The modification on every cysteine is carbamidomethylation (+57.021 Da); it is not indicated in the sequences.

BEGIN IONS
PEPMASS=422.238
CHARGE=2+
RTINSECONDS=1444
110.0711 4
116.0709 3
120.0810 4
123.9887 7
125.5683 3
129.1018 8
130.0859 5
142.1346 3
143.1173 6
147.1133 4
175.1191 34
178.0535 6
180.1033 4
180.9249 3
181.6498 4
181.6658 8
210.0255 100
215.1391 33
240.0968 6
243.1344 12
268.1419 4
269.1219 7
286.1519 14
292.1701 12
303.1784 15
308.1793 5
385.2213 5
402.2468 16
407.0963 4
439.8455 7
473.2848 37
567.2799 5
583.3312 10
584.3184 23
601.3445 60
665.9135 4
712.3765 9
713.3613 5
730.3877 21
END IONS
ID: LEQAVQR
P(correct): 99%
Modifications: none | Calculated monoisotopic mass: 842.4610 Da | Bond coverage: 6 of 6 | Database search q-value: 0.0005 | Protein match: Conserved protein (CPSA-related protein) (Rv3267, P96872) | Protein positions: 278-284 | Observed mass: 842.461 Da
Peak assignments: 175.1191 y1; 215.1391 a2; 243.1344 b2; 286.1519 y2-NH3; 303.1784 y2; 385.2213 y3-NH3; 402.2468 y3; 473.2848 y4; 584.3184 y5-NH3; 601.3445 y5; 712.3765 y6-H2O; 713.3613 y6-NH3; 730.3877 y6

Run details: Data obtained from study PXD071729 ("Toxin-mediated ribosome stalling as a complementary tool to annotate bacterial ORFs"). Sample origin: Mycobacterium tuberculosis H37Rv. Digested with trypsin. The instrument used was Orbitrap Eclipse.